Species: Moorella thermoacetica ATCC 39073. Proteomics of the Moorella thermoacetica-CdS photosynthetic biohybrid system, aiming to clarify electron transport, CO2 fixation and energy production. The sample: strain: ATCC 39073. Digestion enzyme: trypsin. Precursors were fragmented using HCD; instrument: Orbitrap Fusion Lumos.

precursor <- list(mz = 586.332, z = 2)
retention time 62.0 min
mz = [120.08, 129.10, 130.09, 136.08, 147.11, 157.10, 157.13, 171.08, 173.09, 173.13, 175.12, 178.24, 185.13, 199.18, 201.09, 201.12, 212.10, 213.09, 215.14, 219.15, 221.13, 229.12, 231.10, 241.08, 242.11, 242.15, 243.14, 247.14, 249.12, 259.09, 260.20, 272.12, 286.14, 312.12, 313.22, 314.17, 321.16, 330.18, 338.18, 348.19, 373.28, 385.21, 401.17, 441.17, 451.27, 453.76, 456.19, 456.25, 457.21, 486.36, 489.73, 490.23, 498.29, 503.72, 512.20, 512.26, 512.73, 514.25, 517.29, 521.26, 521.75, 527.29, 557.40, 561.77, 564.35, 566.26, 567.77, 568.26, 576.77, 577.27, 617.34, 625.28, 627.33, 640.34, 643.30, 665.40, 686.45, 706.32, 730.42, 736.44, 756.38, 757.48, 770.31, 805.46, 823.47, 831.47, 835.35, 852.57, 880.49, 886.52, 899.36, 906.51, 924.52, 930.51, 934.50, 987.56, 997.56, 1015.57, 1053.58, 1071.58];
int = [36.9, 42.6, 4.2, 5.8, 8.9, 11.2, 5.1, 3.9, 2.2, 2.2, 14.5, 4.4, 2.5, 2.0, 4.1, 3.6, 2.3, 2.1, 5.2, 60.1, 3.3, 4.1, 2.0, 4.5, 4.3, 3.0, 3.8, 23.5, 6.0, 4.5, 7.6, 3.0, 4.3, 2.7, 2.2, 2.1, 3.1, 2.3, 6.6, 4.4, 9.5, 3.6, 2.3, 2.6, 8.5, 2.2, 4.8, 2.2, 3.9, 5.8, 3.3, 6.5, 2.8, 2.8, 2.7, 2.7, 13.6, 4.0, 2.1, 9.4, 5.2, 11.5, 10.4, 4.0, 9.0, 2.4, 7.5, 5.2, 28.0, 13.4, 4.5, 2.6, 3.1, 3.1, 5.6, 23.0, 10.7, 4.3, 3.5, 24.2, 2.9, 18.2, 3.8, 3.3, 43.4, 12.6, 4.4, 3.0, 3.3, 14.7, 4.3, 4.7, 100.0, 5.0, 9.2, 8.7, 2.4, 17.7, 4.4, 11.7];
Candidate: GVEEAEAIIIK - 99%
Mods: none | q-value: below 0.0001 | Observed mass: 1170.649 Da | Residues whose order the peaks leave open: G1-V2
Interpreted peaks: a2 (129.10), y7 (757.48), y9 (1015.57), y8 (886.52), b2 (157.10), y6 (686.45), y5 (557.40), y3 (373.28), y1 (147.11), y2 (260.20), y4 (486.36), b3 (286.14), y1-NH3 (130.09), y9-H2O (997.56)
Probable second peptide in the scan: VFTSATLIYR [z=2] - y1 (175.12), b2 (247.14), y2 (338.18), b3 (348.19), y3 (451.27), y4 (564.35), y5 (665.40), y6 (736.44), y7 (823.47), y8 (924.52), y9 (1071.58)